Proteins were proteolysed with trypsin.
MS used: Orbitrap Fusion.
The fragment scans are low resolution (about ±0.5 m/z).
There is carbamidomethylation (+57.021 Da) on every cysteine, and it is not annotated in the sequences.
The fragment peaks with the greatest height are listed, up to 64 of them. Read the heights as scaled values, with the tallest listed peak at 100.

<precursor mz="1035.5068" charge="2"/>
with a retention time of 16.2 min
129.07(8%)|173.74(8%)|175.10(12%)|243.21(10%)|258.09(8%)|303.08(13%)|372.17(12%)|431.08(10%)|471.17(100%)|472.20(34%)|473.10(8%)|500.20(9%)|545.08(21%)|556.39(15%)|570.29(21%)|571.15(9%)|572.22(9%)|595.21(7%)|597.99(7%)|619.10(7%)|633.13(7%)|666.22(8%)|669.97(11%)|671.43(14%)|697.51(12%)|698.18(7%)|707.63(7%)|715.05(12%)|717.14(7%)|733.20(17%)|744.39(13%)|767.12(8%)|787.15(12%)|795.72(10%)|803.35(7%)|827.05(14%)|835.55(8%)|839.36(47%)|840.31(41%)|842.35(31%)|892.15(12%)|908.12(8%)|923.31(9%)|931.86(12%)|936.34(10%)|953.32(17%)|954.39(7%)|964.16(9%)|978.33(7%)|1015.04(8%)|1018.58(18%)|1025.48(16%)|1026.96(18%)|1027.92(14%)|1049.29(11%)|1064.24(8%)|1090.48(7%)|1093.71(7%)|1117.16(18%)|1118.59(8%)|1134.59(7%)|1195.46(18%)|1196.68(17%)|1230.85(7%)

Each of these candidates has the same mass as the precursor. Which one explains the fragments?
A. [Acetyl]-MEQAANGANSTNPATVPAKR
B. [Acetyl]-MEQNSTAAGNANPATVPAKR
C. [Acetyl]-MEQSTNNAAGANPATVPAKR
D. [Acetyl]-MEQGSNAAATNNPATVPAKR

Answer: B
The b and y ions that match come to 12 for A, 14 for B, 12 for C and 10 for D.

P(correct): 99%
Identified fragments: 471.17 = y4; 839.36 = y8; 472.20 = y4 M+1; 545.08 = b4; 570.29 = y5; 1195.46 = y12; 953.32 = y9; 733.20 = b6; 671.43 = y6; 303.08 = y2 or b2; 715.05 = b6-H2O; 787.15 = b7-NH3; 175.10 = y1; 431.08 = b3; 936.34 = y9-NH3; 571.15 = y5 M+1; 954.39 = y9 M+1